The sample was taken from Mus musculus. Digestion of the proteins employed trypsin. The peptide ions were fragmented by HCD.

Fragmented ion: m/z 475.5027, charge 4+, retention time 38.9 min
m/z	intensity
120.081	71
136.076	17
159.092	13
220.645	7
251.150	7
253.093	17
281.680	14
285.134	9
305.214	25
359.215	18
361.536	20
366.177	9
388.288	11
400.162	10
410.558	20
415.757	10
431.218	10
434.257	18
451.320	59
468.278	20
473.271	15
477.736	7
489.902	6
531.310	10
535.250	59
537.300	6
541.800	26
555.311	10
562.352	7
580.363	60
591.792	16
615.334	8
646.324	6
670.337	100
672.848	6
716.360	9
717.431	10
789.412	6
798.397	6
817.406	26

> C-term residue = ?
Lysine [K].

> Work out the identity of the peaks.
y1 = 451.320 | y2 = 580.363 | y3++ = 359.215 | y4++ = 415.757 | y5++ = 473.271 | y6++ = 541.800 | y6+++ = 361.536 | y7++ = 615.334 | y7+++ = 410.558 | y8++ = 672.848 | y9++ = 716.360 | b1 = 468.278 | b2 = 555.311 | b3 = 670.337 | b4 = 817.406 | b5++ = 477.736 | b6++ = 535.250 | b7++ = 591.792 | y2-H2O = 562.352 | y2-H2O++ = 281.680 | b2-H2O = 537.300 | a4 = 789.412 | internal LH = 251.150 | internal HD = 253.093 | internal FH = 285.134 | internal HDL = 366.177 | internal DFH = 400.162 | imm. F = 120.081 | imm. Y = 136.076 | intact tag = 305.214

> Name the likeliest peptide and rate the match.
(+304.21)-YSDFHDLHEK(+304.21)
Confidence: 99%
Other possibilities: none close

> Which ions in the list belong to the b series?
b1, b2, b3, b4, b5, b6 and b7.

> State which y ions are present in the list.
y1, y2, y3, y4, y5, y6, y7, y8 and y9.

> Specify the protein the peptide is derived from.
Nischarin (Nisch, Q80TM9), residues 51 to 60.

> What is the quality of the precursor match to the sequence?
We calculate m/z 475.5028, so the error is -0.1 ppm.